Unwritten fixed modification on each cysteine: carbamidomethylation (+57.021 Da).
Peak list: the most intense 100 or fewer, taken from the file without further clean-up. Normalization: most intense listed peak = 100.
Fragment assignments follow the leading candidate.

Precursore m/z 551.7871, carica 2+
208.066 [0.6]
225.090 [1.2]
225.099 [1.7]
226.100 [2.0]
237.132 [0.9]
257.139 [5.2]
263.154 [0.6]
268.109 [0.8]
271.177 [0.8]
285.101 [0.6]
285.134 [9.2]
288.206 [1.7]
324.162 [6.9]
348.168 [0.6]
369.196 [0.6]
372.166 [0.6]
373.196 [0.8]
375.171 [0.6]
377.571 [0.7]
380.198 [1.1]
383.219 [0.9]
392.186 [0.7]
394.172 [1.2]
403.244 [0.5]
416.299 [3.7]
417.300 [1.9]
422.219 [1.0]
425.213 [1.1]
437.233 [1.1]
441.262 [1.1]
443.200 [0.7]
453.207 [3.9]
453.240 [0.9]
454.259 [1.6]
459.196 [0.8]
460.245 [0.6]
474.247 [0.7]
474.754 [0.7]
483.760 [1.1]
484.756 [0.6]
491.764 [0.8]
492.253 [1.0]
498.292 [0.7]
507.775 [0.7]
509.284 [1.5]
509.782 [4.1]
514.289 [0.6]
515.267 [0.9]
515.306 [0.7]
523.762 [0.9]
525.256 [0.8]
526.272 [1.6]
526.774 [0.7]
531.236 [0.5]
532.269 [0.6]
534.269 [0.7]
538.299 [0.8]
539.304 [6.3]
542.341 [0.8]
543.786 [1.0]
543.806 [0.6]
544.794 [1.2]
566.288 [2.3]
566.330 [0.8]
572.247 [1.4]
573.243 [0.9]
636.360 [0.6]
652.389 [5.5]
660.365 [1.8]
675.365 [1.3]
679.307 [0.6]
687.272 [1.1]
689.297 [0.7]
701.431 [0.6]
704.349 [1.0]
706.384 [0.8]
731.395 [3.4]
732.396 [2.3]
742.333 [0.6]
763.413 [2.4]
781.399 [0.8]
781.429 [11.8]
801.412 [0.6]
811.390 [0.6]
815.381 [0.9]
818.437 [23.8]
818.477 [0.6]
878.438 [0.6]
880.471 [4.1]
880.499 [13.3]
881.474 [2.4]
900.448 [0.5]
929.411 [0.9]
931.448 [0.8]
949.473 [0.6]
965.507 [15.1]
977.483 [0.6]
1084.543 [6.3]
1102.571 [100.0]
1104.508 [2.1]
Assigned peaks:
288.206,y2+ +IR
416.299,y3+ +K
660.365,y5+ +ED
731.395,y6+ +A
818.437,y7+ +S
965.507,y8+ +F
285.134,b2+ +HF
372.166,b3+ +S
443.200,b4+ +A
572.247,b5+ +E
687.272,b6+ +D
815.381,b7+ +K
271.177,y2-NH3+
514.289,y4-NH3+
801.412,y7-NH3+
474.247,y8-H2O++
257.139,a2+
1102.571,precursor+
417.300,y3+ M+1
732.396,y6+ M+1
Suggested sequence: HFSAEDKIR [99%]
PTMs: none
Calculated monoisotopic mass: 1101.5567 Da
Precursor error: +2.7 ppm
Share of listed intensity explained: 58%
Bond coverage: 7 of 8
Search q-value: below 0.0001
Protein: Transposase (CCNA_00661, A0A0H3C6B3)
Neutral mass: 1101.560 Da
Residues whose order the peaks leave open: I8-R9

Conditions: Source organism: Caulobacter vibrioides NA1000. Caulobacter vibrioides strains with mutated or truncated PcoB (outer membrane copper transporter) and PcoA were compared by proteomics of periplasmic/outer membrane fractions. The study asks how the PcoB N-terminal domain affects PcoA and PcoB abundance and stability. Sample details: strain: NA1000; medium: PYE. Proteins were digested with trypsin. Measurements were performed with timsTOF Pro as the instrument.